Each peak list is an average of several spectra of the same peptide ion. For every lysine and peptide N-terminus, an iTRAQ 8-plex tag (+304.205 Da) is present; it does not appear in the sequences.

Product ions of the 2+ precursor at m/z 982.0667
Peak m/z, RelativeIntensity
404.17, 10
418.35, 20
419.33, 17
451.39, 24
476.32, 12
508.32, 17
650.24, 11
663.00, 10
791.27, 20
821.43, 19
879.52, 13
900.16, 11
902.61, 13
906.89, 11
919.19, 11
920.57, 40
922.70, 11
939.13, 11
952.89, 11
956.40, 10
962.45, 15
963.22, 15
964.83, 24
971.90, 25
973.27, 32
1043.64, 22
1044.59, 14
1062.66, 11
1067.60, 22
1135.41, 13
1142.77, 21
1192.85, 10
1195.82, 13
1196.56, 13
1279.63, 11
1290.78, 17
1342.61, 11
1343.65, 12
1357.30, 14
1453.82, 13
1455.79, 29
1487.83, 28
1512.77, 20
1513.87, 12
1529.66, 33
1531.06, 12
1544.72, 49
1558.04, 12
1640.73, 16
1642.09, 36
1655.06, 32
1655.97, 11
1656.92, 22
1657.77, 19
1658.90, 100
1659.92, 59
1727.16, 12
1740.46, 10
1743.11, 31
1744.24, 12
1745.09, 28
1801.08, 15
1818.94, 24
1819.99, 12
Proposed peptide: NGPTFVFQFLGK - 0.99
Modified residues: only the fixed ones | Calculated monoisotopic mass: 1962.1188 Da | Intensity explained: 30% | Backbone bonds with an ion: 8 of 11 | Protein's organism: Arabidopsis thaliana | Order not shown by the fragments: P3-F5, Q8-F9
Annotated peaks: y1 451.39 | y2 508.32 | y6 1043.64 | y7 1142.77 | y10 1487.83 | y11 1544.72 | b2 476.32 | b5 821.43 | b6 920.57 | b7 1067.60 | b9 1342.61 | b10 1455.79 | b11 1512.77 | y5-NH3 879.52 | precursor-H2O++ 973.27 | y6 iso1 1044.59 | b11 iso1 1513.87

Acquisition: Species: Arabidopsis thaliana. Fragmentation method: CID. Fragment tolerance: 0.5 m/z.